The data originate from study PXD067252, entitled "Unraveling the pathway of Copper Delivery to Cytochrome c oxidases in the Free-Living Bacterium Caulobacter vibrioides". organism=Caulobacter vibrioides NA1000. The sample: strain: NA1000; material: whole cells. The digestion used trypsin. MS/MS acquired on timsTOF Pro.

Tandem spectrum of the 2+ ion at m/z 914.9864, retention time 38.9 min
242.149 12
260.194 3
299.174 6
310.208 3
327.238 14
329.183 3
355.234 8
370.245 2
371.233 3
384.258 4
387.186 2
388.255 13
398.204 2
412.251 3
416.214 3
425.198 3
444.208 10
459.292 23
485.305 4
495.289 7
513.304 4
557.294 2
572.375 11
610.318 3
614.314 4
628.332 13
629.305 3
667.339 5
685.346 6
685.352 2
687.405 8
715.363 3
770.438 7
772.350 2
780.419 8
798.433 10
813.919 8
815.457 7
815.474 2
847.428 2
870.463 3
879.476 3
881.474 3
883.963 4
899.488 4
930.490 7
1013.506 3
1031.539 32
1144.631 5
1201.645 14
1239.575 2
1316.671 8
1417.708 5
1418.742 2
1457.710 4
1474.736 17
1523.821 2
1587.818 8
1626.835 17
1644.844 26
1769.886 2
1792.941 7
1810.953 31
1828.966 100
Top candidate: ALGLGTDGLTDQDIAQIK
Match confidence: high
Also possible: none in contention
PTMs: none | Monoisotopic mass: 1827.9578 Da | Mass error: +0.2 ppm | Matched intensity: 81% | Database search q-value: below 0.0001 | Taxon: Caulobacter vibrioides | Neutral mass: 1827.958 Da | Stretches of unproven order: I17-K18
Fragment annotation:
| m/z | ion |
|---|---|
| 1828.97 | precursor |
| 1031.54 | y9 |
| 1644.84 | y16 |
| 459.29 | y4 |
| 1626.84 | y16-18 |
| 1474.74 | y14 |
| 1201.65 | y11 |
| 327.24 | a4 |
| 628.33 | b7 |
| 388.26 | y3 |
| 242.15 | b3 |
| 572.38 | y5 |
| 798.43 | b9 |
| 687.41 | y6 |
| 1587.82 | y15 |
| 355.23 | b4 |
| 813.92 | y16-18^2 |
| 1316.67 | y12 |
| 780.42 | b9-18 |
| 930.49 | y8 |
| 495.29 | b6-18 |
| 815.46 | y7 |
| 770.44 | a9 |
| 1417.71 | y13 |
| 667.34 | b8-18 |
| 1144.63 | y10 |
| 513.30 | b6 |
| 384.26 | a5 |
| 485.31 | a6 |
| 1457.71 | y14-17 |
| 899.49 | b10 |
| 412.25 | b5 |
| 260.19 | y2 |
| 879.48 | y17^2 |
| 870.46 | y17-18^2 |
| 371.23 | y3-17 |
| 881.47 | b10-18 |
| 610.32 | b7-18 |
| 329.18 | int(GLGT) |
| 370.25 | y3-18 |
| 1239.58 | b13-18 |
| 387.19 | int(LGTD) |
| 685.35 | b8 |